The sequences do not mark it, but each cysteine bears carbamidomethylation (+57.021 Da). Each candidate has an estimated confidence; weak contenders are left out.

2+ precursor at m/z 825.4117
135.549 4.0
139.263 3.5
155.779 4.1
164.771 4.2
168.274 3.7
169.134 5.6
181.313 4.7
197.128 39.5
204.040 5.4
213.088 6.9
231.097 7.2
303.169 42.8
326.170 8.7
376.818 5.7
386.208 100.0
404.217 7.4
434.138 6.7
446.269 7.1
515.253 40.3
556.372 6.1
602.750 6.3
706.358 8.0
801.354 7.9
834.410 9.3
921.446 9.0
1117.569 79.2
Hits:
#1 (ac)-FITEPVSGAEMGTLR: confident
Modifications: acetylation on the N-terminus
Calculated mass: 1648.8131 Da
Error: -2.6 ppm
From protein: Cingulin (CGN, Q9P2M7)
Position in protein: 22-36
Protein's organism: Homo sapiens
Observed mass: 1648.809 Da
Order not shown by the fragments: F1-I2, P5-V6, G8-A9, E10-M11, G12-R15
Interpreted peaks: 169.134 internal-PV-CO, 197.128 internal-PV, 213.088 internal-TE-H2O, 231.097 internal-TE, 303.169 b2+, 326.170 internal-EPV, 386.208 b3-H2O+, 404.217 b3+, 446.269 y4+, 515.253 b4-H2O+, 706.358 y6+, 834.410 y8+, 921.446 y9+, 1117.569 y11+

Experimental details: The sample comes from Homo sapiens. Peptides were produced with trypsin as the protease. Precursors were fragmented using HCD.